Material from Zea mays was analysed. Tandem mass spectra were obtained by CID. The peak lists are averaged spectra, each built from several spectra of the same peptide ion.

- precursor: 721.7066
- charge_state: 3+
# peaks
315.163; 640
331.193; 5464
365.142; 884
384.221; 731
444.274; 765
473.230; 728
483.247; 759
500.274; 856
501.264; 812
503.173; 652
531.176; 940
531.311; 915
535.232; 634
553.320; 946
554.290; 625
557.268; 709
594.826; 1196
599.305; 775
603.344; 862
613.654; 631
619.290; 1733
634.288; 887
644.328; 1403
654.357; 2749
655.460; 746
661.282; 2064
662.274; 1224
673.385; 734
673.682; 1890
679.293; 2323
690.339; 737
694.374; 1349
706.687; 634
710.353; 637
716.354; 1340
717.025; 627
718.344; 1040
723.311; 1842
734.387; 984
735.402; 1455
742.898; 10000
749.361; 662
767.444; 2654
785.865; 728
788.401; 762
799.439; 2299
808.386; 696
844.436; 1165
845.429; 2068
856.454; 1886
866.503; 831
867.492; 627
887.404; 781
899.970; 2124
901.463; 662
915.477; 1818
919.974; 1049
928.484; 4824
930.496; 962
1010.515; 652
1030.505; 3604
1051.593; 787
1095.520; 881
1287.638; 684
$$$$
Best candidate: GSYGSNLPAQHNAVLTGHLAR
Est. probability: 99%
Mods: none
Formula: C93H147N31O29
Intensity explained: 51%
Bonds covered: 13 of 20
Residues the ladder does not order: G1-S2, A9-Q10, N12-A13, G17-R21
Annotation: 553.320 is y5, 654.357 is y6, 767.444 is y7, 384.221 is y7^2, 866.503 is y8, 1051.593 is y10, 594.826 is y11^2, 694.374 is y13^2, 742.898 is y14^2, 799.439 is y15^2, 856.454 is y16^2, 899.970 is y17^2, 928.484 is y18^2, 673.682 is y19^3, 365.142 is b4, 679.293 is b7, 734.387 is y14-NH3^2, 919.974 is y18-NH3^2, 661.282 is b7-H2O, 662.274 is b7-NH3, 315.163 is int. SNL, 619.290 is int. PAQHNA, 867.492 is y8+i